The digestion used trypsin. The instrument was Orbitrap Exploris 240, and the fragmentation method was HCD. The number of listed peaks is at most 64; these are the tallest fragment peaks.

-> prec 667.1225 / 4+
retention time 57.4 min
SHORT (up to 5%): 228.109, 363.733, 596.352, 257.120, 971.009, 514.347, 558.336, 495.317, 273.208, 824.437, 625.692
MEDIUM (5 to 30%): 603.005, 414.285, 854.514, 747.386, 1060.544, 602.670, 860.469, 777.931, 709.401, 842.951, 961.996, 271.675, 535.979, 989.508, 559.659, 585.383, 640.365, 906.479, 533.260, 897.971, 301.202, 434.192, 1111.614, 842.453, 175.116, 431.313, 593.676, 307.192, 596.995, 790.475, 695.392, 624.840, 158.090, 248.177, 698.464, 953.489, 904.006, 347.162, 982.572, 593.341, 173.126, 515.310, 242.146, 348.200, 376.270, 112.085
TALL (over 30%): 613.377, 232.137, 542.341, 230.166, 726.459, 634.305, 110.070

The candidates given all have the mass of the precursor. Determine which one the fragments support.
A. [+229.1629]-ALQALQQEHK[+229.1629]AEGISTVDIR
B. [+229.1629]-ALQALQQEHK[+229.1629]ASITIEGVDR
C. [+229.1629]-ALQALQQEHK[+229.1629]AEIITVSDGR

[+229.1629]-ALQALQQEHK[+229.1629]AEIITVSDGR, listed as C. The b and y ion matches total 20 for A, 18 for B and 27 for C.

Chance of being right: 99%
Matched peaks:
  110.070 immonium H
  112.085 immonium R-NH3
  158.090 y1-NH3
  175.116 y1
  230.166 whole tag
  232.137 y2
  242.146 int. LQ
  257.120 int. QQ
  273.208 a1
  301.202 b1
  347.162 y3
  414.285 b2
  434.192 y4
  495.317 int. HK[+229.1629]
  514.347 a3
  533.260 y5
  535.979 b10+++
  542.341 b3
  558.336 int. K[+229.1629]AE
  559.659 b11+++
  585.383 a4
  596.352 b4-NH3
  602.670 b12+++
  603.005 b12+++ isotope
  613.377 b4
  624.840 b9++
  634.305 y6
  640.365 b13+++
  695.392 int. EHK[+229.1629]A
  698.464 a5
  709.401 y11++
  726.459 b5
  747.386 y7
  777.931 y12++
  842.453 y13++
  842.951 y13++ isotope
  854.514 b6
  860.469 y8
  897.971 y14-NH3++
  906.479 y14++
  961.996 y15-NH3++
  982.572 b7
  989.508 y9
  1060.544 y10
  1111.614 b8